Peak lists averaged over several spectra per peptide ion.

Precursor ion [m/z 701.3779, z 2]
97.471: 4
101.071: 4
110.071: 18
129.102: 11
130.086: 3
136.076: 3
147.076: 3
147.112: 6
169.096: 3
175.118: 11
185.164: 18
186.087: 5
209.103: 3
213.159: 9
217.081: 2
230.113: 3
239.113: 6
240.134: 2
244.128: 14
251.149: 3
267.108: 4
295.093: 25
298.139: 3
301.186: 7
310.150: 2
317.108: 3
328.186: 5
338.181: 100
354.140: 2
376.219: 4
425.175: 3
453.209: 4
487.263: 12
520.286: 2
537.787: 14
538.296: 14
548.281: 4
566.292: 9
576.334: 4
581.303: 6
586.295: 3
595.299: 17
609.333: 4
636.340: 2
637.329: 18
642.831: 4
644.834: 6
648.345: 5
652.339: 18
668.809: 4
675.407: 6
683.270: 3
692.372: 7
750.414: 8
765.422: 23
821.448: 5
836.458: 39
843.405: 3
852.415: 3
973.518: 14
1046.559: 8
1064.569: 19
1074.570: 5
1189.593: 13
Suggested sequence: LVDTHAIAKDYR
How sure: almost certain, 99%
Also possible: none in contention
Modifications: none; Intensity explained: 79%; Order not fixed by the main ion series: none
Fragment ions: {"175.118": "y1", "338.181": "y2", "453.209": "y3", "581.303": "y4", "652.339": "y5", "765.422": "y6", "836.458": "y7", "973.518": "y8", "487.263": "y8^2", "1074.570": "y9", "537.787": "y9^2", "1189.593": "y10", "595.299": "y10^2", "644.834": "y11^2", "213.159": "b2", "328.186": "b3", "566.292": "b5", "637.329": "b6", "750.414": "b7", "821.448": "b8", "1064.569": "b10", "586.295": "y10-H2O^2", "548.281": "b5-H2O", "1046.559": "b10-H2O", "185.164": "a2", "538.296": "a5", "609.333": "a6", "692.372": "precursor-H2O^2", "209.103": "internal HA", "217.081": "internal DT", "239.113": "internal TH", "244.128": "internal KD", "310.150": "internal THA", "354.140": "internal DTH", "425.175": "internal DTHA", "110.071": "imm(H)", "136.076": "imm(Y)"}

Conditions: The sample is from Escherichia coli. Tandem mass spectra were obtained by HCD.